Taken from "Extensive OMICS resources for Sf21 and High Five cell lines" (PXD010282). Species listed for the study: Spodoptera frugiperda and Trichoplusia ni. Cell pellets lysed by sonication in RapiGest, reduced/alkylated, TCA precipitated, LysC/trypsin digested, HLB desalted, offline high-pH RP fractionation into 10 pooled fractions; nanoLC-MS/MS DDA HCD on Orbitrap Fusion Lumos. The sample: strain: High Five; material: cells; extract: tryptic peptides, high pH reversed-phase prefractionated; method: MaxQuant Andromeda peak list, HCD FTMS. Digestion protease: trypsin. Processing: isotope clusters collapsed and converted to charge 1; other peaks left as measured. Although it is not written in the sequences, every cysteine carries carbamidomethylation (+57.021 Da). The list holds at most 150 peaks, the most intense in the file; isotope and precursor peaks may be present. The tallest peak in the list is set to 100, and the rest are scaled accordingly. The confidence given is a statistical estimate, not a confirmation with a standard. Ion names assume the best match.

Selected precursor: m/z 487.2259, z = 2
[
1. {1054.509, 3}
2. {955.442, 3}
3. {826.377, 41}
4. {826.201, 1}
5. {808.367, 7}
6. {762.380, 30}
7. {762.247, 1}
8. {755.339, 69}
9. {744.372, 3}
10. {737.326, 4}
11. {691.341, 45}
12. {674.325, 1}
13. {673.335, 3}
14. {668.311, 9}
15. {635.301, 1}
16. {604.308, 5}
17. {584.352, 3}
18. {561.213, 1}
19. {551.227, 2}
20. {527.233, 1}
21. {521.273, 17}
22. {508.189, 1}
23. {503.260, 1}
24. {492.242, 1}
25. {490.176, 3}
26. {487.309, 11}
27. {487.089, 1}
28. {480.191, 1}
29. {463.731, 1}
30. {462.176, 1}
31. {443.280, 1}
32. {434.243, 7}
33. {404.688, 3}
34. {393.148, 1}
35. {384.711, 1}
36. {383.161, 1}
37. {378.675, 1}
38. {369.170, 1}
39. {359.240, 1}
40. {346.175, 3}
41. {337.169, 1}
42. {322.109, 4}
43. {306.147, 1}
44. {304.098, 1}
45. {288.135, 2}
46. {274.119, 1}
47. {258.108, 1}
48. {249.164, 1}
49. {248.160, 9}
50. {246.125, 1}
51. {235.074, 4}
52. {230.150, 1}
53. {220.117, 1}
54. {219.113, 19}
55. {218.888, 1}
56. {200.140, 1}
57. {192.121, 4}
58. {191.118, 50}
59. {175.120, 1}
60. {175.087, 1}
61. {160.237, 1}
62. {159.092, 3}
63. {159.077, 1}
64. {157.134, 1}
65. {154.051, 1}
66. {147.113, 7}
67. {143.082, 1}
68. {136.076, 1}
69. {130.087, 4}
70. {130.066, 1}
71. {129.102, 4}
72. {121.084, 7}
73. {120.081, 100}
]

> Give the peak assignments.
147.11 y1 +K
248.16 y2 +T
434.24 y3 +W
521.27 y4 +S
668.31 y5 +M[Oxidation]
755.34 y6 +S
826.38 y7 +A
219.11 b2 +FA
306.15 b3 +S
129.10 y1-H2O
130.09 y1-NH3
230.15 y2-H2O
503.26 y4-H2O
604.31 y5-CH4SO
691.34 y6-CH4SO
737.33 y6-H2O
369.17 y6-H2O++
762.38 y7-CH4SO
808.37 y7-H2O
404.69 y7-H2O++
288.14 b3-H2O
191.12 a2
159.08 int. AS
235.07 int. SM[Oxidation]
246.13 int. SW-CO
274.12 int. SW
304.10 int. SM[Oxidation]S-H2O
322.11 int. SM[Oxidation]S
508.19 int. SM[Oxidation]SW
120.08 imm(F)
159.09 imm(W)
121.08 imm(F) iso1
192.12 a2 iso1
220.12 b2 iso1
249.16 y2 iso1

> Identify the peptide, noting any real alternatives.
FASM[Oxidation]SWTK [0.99]